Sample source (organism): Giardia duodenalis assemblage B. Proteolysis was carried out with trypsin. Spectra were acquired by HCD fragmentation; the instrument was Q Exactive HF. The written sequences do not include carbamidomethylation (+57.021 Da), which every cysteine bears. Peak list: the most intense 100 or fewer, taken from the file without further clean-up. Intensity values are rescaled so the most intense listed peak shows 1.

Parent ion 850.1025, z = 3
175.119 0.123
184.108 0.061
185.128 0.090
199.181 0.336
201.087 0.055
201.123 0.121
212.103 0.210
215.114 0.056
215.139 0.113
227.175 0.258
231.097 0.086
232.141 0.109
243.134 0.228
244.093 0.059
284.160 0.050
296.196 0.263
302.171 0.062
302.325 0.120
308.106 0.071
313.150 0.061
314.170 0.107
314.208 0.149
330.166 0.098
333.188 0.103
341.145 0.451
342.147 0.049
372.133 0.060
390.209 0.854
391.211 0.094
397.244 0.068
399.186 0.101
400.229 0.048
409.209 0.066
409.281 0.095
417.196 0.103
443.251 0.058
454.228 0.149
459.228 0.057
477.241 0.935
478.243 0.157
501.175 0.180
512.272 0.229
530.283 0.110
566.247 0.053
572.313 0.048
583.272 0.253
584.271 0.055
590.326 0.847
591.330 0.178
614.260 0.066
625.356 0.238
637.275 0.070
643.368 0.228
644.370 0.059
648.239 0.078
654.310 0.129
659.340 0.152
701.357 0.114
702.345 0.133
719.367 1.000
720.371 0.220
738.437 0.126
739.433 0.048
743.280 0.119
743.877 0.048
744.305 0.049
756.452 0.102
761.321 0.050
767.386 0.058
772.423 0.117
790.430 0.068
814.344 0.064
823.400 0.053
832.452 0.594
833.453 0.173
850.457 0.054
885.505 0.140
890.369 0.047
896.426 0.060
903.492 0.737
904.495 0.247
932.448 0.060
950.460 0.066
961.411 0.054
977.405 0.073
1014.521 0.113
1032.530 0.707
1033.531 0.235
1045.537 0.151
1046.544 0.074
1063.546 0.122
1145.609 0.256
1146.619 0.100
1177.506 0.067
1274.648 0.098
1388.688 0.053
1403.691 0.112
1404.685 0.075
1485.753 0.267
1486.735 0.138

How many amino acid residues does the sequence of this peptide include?
Peptide length = 23 residues.

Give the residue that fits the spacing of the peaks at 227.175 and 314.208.
A difference of 87.033 is observed; it matches serine (S), residue mass 87.032.

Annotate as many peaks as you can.
175.119	y1
232.141	y2
333.188	y3
390.209	y4
477.241	y5
590.326	y6
719.367	y7
832.452	y8
903.492	y9
1032.530	y10
1145.609	y11
1388.688	y13
1485.753	y14
823.400	y15^2
227.175	b2
314.208	b3
643.368	b6
756.452	b7
1063.546	b9
1274.648	b11
1403.691	b12
215.114	y2-NH3
459.228	y5-H2O
572.313	y6-H2O
701.357	y7-H2O
702.345	y7-NH3
1014.521	y10-H2O
296.196	b3-H2O
409.281	b4-H2O
625.356	b6-H2O
738.437	b7-H2O
885.505	b8-H2O
1045.537	b9-H2O
199.181	a2
184.108	int(PN-CO)
185.128	int(AL)
201.087	int(EA)
201.123	int(LS)
212.103	int(PN)
215.139	int(IT)
243.134	int(EL)
244.093	int(NE)
284.160	int(SIT-H2O)
302.171	int(SIT)
308.106	int(FC)
314.170	int(LEA)
330.166	int(ITD)
341.145	int(PNE)
372.133	int(CPN)
417.196	int(SITD)
443.251	int(ITDI)
454.228	int(PNEL)
501.175	int(CPNE)
583.272	int(PNELE)
654.310	int(PNELEA)
342.147	int(PNE)+i
391.211	y4+i
478.243	y5+i
584.271	int(PNELE)+i
591.330	y6+i
644.370	b6+i
720.371	y7+i
833.453	y8+i
904.495	y9+i
1033.531	y10+i
1046.544	b9-H2O+i
1146.619	y11+i
1404.685	b12+i

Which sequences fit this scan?
ILSITDIFCPNELEALEISGTGR, firm

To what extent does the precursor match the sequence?
Since the calculated m/z is 850.1036, the error works out to -1.3 ppm.

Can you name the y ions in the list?
y1, y2, y3, y4, y5, y6, y7, y8, y9, y10, y11, y13, y14 and y15.

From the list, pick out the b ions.
b2, b3, b6, b7, b9, b11 and b12.

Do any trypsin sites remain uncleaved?
Missed sites: 0.